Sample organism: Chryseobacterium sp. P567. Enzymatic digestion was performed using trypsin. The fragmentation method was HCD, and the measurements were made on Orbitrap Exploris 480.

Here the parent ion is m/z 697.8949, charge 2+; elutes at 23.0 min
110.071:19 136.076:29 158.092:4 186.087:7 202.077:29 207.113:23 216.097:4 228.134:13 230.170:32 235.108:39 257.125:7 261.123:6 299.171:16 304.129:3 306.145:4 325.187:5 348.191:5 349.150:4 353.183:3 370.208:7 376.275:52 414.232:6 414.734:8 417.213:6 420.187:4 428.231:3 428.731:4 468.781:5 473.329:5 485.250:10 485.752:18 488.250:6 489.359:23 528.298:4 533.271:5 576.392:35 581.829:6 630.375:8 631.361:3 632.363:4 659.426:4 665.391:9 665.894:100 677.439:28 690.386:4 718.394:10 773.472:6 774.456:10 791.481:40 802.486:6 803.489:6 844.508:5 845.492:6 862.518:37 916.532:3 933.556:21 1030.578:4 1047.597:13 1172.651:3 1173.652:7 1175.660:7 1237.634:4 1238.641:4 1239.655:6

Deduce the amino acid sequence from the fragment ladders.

Neutral mass 1393.775 Da (precursor m/z 697.8949, 2+).

y series, read from the C-terminus, starting from water plus a proton (19.018):
y1 376.275: +357.257 = K(+229.16)
y2 489.359: +113.084 = L/I
y3 576.392: +87.033 = S
y4 677.439: +101.047 = T
y5 791.481: +114.042 = N
y6 862.518: +71.037 = A
y7 933.556: +71.038 = A
y8 1047.597: +114.041 = N
Beyond the last y ion, up to the whole peptide (MH+): 347.19 = an unassigned stretch

b ions in order from the N-terminus, measured from a proton (1.007):
b2 235.108: +234.101 = a gap that could be A + Y, or F + S, or H + P
b3 348.191: +113.083 = L/I
b5 533.271: +185.080 = a gap that could be A + N, or G + Q

The steps fix (234.101 Da)LNAANTSLK[TMT6plex], where a mass stands for residues that they leave open. I and L are not distinguished.

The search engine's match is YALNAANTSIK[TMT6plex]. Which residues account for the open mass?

The gap of 234.101 is YA, calculated 234.100.
Calculated mass 1393.777 Da; observed 1393.775 Da.

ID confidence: high
Peaks accounted for: 136.076 = imm Y; 158.092 = int NA-CO; 186.087 = int NA; 207.113 = a_2; 216.097 = int NT; 228.134 = int LN; 230.170 = cleaved tag; 235.108 = b_2; 257.125 = int NAA; 299.171 = int ALN; 348.191 = b_3; 370.208 = int ALNA; 376.275 = y_1; 489.359 = y_2; 533.271 = b_5; 576.392 = y_3; 659.426 = y_4-H2O; 677.439 = y_4; 773.472 = y_5-H2O; 774.456 = y_5-NH3; 791.481 = y_5; 844.508 = y_6-H2O; 845.492 = y_6-NH3; 862.518 = y_6; 916.532 = y_7-NH3; 933.556 = y_7; 1030.578 = y_8-NH3; 1047.597 = y_8